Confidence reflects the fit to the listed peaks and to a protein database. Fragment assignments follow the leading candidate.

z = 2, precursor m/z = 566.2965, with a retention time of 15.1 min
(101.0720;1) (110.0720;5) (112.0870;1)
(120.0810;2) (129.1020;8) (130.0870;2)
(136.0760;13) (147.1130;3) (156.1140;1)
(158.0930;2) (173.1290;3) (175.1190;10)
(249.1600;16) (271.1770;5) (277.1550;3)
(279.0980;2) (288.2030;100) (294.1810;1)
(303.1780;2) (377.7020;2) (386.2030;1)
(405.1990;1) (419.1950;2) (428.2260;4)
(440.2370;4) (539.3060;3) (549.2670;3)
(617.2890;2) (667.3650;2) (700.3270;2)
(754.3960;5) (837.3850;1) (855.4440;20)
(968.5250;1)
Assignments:
855.4440,y8
249.1600,a2
136.0760,immonium Y
175.1190,y1
110.0720,immonium H
754.3960,y7
428.2260,y8++
440.2370,y4
277.1550,b2
539.3060,y5
303.1780,y3
667.3650,y6
377.7020,y7++
158.0930,y1-NH3
101.0720,immonium Q
112.0870,immonium R-NH3
968.5250,y9
Suggested sequence: YITSQVHGAR
Reliability: 99%
PTMs: none
Chemical formula: C49H78N16O15
Calculated mass: 1130.5833 Da
Intensity explained: 40%
Cleavages seen: 8 of 9
Residues the ladder does not order: G8-A9

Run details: Digestion protease: trypsin. The mass spectrometer used for acquisition was Q Exactive HF-X.